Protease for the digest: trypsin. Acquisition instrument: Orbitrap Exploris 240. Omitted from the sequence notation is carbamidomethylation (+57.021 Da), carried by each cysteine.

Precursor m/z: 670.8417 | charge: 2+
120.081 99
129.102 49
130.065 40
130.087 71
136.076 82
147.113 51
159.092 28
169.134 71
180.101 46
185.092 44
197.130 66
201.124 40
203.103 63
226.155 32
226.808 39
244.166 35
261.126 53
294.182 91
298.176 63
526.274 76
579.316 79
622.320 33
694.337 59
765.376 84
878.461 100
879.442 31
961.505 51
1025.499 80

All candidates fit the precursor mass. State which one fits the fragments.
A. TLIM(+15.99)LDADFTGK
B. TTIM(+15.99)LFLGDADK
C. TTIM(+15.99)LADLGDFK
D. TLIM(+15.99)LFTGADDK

Answer: C (TTIM(+15.99)LADLGDFK). b and y ions with a match: 1 for A, 5 for B, 8 for C and 1 for D.

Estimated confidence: almost certain
Ions assigned:
  147.11 y1 +K
  294.18 y2 +F
  579.32 y5 +LGD
  694.34 y6 +D
  765.38 y7 +A
  878.46 y8 +L
  1025.50 y9 +M(+15.99)
  203.10 b2 +TT
  129.10 y1-H2O
  130.09 y1-NH3
  961.51 y9-CH4SO
  185.09 b2-H2O
  298.18 b3-H2O
  261.13 int IM(+15.99)
  120.08 immonium F